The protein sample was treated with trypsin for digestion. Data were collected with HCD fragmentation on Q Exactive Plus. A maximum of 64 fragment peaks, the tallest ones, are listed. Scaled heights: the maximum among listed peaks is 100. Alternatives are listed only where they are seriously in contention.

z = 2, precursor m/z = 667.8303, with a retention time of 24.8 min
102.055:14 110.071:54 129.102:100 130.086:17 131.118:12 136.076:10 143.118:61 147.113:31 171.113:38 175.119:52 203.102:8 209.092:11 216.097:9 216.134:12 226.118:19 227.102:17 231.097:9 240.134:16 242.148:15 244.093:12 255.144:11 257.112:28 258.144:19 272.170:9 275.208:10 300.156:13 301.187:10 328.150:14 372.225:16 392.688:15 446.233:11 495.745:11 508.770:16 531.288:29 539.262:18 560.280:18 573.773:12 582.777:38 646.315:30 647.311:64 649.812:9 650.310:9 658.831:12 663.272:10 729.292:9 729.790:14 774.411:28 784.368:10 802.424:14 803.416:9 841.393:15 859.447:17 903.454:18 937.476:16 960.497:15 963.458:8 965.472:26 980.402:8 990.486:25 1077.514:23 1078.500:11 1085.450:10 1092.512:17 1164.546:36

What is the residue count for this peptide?
The peptide is 12 residues long.

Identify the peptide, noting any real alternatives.
GLSSSEKDNIER - confident

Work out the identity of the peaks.
143.118 a(2), 175.119 y(1), 171.113 b(2), 582.777 y(10)(2+), 1164.546 y(10), 646.315 y(5), 531.288 y(4), 774.411 y(6), 990.486 y(8), 1077.514 y(9), 258.144 b(3), 539.262 y(9)(2+), 903.454 y(7), 240.134 b(3)-H2O, 102.055 imm E, 573.773 y(10)-H2O(2+), 658.831 prec-H2O(2+), 495.745 y(8)(2+)

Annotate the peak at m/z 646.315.
The peak at m/z 646.315 is the ion y(5), which here means the last 5 residues (DNIER), charge 1+.

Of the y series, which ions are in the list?
y1, y4, y5, y6, y7, y8, y9 and y10.

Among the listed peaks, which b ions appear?
b2 and b3.

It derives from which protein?
ZZ-type zinc finger-containing protein 3 (ZZZ3, Q8IYH5), residues 87 to 98.